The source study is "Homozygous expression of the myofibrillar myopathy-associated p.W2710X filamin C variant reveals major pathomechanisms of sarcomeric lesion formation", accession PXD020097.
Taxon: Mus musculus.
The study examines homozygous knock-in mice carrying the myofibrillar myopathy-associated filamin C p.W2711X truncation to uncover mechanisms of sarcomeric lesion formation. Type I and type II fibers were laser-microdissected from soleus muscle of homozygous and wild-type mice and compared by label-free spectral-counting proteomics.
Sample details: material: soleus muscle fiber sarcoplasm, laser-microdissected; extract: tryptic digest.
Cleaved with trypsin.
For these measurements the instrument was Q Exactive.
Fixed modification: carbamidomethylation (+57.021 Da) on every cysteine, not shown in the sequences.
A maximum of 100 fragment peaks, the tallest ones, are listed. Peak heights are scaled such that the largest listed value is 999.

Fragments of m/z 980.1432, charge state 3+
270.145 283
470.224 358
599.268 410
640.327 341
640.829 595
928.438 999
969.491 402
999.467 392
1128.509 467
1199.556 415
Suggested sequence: [+27.9949]-QLEAEKLELQSALEEAEASLEHEEGK
Certainty: 0.40
Peak assignments:
b2 270.145
b4 470.224
b5 599.268
b11-H2O(2+) 640.327
b11-NH3(2+) 640.829
y8 928.438
b8 969.491
y9 999.467
y10 1128.509
y11 1199.556